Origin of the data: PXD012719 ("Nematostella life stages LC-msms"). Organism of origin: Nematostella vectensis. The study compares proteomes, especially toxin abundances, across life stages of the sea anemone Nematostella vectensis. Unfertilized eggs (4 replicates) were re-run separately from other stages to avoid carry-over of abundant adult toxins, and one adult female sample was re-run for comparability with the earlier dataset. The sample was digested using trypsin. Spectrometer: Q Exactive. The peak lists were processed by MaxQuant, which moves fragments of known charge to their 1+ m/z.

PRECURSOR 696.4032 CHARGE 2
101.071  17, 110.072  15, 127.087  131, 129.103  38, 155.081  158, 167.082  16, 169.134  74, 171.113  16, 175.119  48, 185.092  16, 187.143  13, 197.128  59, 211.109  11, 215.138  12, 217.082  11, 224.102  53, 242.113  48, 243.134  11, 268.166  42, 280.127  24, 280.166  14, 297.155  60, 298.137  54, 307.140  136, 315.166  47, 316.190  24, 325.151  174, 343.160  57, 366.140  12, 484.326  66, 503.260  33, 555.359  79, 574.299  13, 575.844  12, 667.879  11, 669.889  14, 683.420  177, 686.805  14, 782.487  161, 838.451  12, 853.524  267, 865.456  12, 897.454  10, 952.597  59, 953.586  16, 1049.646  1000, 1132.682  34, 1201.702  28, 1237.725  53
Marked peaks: 101.071 (imm Q), 127.087 (a2), 155.081 (b2), 167.082 (int(PS-H2O)), 169.134 (int(PV-CO)), 171.113 (int(VA)), 175.119 (y1), 185.092 (int(PS)), 197.128 (int(PV)), 224.102 (b3-H2O), 242.113 (b3), 268.166 (int(PVA)), 297.155 (int(QAP)), 315.166 (a4), 325.151 (b4-H2O), 343.160 (b4), 484.326 (y4), 555.359 (y5), 575.844 (y11 2+), 683.420 (y6), 782.487 (y7), 853.524 (y8), 952.597 (y9), 1049.646 (y10), 1132.682 (y11-H2O), 1237.725 (y12)
Possible identities:
1. GPSTPVAVQAPVLR (prob. 0.99)
Intensity explained: 84% | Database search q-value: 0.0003 | Protein match: Multifunctional protein CAD (NEMVEDRAFT_v1g189113, A7SF31) | Observed mass: 1390.792 Da | Residues whose order the peaks leave open: G1-P2, P11-L13